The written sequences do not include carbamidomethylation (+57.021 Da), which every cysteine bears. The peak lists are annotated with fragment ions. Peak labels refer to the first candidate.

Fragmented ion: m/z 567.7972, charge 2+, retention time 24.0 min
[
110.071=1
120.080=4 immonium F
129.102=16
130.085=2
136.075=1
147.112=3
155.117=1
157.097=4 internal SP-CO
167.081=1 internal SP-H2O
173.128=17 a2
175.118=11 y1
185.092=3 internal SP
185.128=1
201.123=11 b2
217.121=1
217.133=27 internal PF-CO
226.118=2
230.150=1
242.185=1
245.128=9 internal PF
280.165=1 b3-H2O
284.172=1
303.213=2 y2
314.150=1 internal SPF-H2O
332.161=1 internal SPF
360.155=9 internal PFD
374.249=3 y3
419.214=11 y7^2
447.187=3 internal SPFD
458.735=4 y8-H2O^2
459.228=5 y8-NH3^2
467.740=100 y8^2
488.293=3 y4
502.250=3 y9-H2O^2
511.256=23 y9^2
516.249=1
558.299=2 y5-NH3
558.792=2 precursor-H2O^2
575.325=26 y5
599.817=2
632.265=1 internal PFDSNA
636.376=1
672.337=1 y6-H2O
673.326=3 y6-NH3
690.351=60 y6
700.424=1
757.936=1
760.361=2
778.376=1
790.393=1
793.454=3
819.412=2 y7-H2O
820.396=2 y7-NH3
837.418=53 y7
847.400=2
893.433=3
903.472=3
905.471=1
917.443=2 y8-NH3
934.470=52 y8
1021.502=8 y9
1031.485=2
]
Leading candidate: ISPFDSNAKR
Match probability: 99%
Modifications: none | Chemical formula: C49H79N15O16 | Matched intensity: 89% | Bonds covered: 9 of 9 | Protein: Peptide chain release factor 2 (Fjoh_2553, A5FGT8) | Residues: 87-96 | Precursor neutral mass: 1133.580 Da | Residues whose order the peaks leave open: none

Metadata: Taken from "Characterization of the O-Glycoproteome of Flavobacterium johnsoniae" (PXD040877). The origin of the sample is Flavobacterium johnsoniae UW101. Sample conditions: strain: UW101; extract: SDS-PAGE gel bands, trypsin digest. Protein digestion was performed with trypsin. The instrument used was Orbitrap Fusion Lumos.